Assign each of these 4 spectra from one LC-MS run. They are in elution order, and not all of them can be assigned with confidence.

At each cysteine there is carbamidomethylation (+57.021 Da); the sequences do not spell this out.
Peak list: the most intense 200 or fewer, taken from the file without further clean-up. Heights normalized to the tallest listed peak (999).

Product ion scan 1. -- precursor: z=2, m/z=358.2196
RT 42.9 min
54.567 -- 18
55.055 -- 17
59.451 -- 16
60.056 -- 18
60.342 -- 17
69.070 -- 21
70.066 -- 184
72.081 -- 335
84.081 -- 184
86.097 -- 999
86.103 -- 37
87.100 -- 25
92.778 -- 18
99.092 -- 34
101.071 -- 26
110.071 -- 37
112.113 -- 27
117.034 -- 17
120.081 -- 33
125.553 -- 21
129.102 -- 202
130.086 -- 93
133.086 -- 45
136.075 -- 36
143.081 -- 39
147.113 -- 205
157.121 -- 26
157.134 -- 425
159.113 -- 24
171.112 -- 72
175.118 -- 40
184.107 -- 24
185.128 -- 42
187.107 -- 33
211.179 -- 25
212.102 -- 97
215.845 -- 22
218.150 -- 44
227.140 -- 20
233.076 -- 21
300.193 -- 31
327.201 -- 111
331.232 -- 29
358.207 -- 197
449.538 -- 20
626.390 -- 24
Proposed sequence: unidentified

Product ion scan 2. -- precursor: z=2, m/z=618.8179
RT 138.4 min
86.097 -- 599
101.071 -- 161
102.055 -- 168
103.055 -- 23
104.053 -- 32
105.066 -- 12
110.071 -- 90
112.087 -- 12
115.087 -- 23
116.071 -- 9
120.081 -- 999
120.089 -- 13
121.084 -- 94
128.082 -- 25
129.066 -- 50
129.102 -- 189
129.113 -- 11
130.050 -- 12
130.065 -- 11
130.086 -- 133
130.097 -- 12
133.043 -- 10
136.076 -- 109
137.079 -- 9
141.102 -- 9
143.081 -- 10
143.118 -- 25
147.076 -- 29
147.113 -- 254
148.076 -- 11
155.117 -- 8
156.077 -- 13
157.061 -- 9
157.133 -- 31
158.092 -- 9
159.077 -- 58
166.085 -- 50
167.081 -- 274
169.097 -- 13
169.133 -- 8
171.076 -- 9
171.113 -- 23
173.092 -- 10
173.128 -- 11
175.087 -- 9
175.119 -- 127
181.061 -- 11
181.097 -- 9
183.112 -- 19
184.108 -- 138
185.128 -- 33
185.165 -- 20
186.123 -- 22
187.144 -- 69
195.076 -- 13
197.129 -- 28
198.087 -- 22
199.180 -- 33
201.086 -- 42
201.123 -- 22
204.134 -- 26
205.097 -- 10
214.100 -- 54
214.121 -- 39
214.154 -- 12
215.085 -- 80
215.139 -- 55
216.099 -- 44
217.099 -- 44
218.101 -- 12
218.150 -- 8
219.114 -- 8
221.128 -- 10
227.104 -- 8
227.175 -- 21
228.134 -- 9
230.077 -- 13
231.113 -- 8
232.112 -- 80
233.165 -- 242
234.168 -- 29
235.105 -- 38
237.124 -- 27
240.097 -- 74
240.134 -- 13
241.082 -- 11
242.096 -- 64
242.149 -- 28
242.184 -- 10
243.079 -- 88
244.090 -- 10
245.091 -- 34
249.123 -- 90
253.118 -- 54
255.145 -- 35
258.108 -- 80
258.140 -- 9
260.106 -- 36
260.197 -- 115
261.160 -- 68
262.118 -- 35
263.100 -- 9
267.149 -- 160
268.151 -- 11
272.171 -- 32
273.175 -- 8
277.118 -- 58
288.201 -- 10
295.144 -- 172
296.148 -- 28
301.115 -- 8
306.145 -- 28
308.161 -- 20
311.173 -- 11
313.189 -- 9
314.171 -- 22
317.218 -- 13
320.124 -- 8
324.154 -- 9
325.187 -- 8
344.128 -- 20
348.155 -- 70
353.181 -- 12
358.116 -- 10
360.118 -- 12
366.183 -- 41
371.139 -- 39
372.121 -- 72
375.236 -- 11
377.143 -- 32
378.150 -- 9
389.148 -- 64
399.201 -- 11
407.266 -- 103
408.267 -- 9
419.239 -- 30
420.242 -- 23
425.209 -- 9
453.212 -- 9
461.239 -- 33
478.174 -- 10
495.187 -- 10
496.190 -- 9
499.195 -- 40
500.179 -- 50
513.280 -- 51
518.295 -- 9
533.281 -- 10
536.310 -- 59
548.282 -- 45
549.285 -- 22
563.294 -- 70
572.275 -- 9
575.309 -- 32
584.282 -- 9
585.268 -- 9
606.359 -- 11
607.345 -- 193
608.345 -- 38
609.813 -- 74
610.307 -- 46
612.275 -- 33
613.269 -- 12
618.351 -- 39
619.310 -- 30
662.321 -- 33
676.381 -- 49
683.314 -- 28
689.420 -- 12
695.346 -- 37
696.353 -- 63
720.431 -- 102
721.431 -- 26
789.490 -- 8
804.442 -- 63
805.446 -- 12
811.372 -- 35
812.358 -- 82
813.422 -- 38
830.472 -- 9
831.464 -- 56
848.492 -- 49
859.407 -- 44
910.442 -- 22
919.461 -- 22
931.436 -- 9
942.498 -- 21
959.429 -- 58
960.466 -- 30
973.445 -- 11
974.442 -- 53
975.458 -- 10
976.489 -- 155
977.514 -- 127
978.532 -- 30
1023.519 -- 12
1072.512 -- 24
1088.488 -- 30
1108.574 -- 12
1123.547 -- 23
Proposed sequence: LFGDGALGMSIR - possible
Fragment assignments: {"175.119": "y1", "288.201": "y2", "375.236": "y3", "563.294": "y5", "676.381": "y6", "804.442": "y8", "919.461": "y9", "976.489": "y10", "1123.547": "y11", "261.160": "b2", "158.092": "y1-NH3", "931.436": "b10-H2O", "233.165": "a2", "609.813": "precursor-H2O^2", "610.307": "precursor-NH3^2", "230.077": "int(GDG)", "242.149": "int(GAL)", "244.090": "int(DGA)", "301.115": "int(GDGA)", "320.124": "int(FGD)", "86.097": "Imm-L/I", "104.053": "Imm-M", "112.087": "Imm-R-NH3", "120.081": "Imm-F", "129.113": "Imm-R", "121.084": "Imm-F M+1", "234.168": "a2 M+1", "805.446": "y8 M+1"}
Further peaks fit a co-eluting peptide: FNDYFEFPR (2+, m/z 617.78): b2 262.118, y2 272.171, b3 377.143, y3 419.239, y4 548.282, y5 695.346, y7 973.445

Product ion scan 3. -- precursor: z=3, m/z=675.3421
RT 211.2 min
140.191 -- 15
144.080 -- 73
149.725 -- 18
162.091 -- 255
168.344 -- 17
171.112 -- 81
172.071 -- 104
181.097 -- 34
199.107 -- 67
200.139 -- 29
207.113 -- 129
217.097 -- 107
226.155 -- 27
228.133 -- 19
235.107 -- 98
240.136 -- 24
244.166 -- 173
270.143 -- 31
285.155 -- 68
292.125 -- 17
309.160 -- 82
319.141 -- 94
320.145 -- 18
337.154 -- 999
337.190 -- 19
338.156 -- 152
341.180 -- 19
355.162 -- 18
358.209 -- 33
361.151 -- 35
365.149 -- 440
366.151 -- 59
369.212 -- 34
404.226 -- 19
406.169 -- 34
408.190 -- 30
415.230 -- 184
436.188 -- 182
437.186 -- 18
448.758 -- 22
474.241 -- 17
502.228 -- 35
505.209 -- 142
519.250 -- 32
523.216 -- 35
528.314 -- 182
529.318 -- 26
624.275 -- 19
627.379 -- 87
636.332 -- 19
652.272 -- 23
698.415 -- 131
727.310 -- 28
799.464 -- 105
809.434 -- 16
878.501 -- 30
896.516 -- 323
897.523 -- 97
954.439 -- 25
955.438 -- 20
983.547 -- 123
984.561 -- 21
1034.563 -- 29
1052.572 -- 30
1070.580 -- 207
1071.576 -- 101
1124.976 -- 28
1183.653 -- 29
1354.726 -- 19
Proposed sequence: KNTPAYSSSTSMAAVIGNPK - probable
Molecular formula: C86H142N24O30S
Precursor mass error: +0.0 ppm
Order not fixed by the main ion series: K1-T10, S11-A13, P19-K20
Fragment assignments: {"244.166": "y2", "358.209": "y3", "415.230": "y4", "528.314": "y5", "627.379": "y6", "698.415": "y7", "519.250": "b10^2", "226.155": "y2-H2O", "341.180": "y3-NH3", "1070.580": "y11-H2O", "529.318": "y5 M+1", "1071.576": "y11-H2O M+1"}

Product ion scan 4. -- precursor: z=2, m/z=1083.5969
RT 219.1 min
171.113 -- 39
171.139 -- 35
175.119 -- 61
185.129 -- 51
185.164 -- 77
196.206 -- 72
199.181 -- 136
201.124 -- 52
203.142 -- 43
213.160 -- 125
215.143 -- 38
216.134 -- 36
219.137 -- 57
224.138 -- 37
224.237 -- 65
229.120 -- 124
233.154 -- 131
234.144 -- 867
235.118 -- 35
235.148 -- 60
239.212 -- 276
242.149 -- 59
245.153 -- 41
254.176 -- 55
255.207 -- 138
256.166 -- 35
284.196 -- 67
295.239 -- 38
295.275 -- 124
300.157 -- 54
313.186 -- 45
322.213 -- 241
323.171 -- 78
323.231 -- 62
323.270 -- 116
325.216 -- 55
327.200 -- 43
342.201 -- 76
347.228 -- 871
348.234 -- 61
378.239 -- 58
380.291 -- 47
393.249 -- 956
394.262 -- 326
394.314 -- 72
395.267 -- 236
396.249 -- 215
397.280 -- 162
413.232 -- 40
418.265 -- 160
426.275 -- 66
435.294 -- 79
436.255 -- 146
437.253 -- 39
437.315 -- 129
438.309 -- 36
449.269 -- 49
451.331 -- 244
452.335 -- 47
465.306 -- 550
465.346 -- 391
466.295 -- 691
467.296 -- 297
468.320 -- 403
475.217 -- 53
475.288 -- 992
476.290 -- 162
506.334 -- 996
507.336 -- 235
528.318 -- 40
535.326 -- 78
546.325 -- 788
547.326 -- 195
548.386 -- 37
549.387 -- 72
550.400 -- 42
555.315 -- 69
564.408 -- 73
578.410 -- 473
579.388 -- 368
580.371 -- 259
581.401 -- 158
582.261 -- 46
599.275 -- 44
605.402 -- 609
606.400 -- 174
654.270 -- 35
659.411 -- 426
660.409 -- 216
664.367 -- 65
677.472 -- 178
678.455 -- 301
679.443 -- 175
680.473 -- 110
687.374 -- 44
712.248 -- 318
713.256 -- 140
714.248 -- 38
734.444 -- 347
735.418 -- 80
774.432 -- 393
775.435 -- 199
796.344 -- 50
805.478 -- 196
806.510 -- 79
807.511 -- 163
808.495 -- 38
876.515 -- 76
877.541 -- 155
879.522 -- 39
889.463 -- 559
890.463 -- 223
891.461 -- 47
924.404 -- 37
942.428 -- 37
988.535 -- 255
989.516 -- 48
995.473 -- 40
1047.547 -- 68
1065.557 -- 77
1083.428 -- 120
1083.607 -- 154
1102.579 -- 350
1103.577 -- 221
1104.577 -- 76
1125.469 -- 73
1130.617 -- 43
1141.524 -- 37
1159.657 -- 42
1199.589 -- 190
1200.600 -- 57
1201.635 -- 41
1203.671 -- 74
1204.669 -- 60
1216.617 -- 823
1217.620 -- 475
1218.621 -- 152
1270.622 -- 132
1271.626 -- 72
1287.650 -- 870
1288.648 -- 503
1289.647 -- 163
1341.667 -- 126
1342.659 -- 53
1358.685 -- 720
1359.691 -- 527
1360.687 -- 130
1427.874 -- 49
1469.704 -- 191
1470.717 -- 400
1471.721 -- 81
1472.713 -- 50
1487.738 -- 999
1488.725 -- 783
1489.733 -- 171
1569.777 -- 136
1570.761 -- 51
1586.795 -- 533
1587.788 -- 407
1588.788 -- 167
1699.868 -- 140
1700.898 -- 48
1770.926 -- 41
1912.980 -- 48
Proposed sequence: unidentified

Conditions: Sample organism: Taeniopygia guttata. Sample conditions: run type: fraction series; extract: RIPA buffer protein extract, SDS-PAGE in-gel tryptic digest. The enzyme used for digestion was trypsin. Fragmentation: HCD; instrument: Q Exactive.